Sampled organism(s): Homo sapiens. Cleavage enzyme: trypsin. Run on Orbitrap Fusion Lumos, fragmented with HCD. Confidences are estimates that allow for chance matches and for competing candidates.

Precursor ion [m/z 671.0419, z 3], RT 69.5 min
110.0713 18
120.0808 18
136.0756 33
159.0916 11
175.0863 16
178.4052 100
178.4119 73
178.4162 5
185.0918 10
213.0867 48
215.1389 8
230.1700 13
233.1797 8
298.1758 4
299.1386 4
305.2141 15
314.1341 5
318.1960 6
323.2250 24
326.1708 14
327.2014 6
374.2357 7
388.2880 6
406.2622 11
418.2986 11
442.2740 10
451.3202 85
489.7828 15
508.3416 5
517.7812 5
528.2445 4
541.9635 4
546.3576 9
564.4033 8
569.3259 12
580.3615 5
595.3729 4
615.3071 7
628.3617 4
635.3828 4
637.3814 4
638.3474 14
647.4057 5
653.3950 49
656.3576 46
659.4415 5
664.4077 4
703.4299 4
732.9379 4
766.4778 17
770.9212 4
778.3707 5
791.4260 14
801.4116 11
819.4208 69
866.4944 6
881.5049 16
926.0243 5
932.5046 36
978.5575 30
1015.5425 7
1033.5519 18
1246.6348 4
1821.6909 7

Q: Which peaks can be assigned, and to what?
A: y1 451.32, y2 653.40, y2++ 327.20, y3 766.48, y4 881.50, y5 978.56, y5++ 489.78, b1 406.26, b2 569.33, b3 656.36, b4 819.42, b5 932.50, b6 1033.55, y2-H2O 635.38, b3-H2O 638.35, b4-H2O 801.41, b6-H2O 1015.54, a3 628.36, a4 791.43, internal-PD-CO 185.09, internal-PD 213.09, internal-LT 215.14, internal-TPD 314.13, internal-PDL 326.17, internal-PDLW(+15.99) 528.24, imm Y 136.08, imm W 159.09, whole tag 305.21

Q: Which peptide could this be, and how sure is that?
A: (+304.21)-TYSYLTPDLW(+15.99)K(+304.21) (very likely, 90%)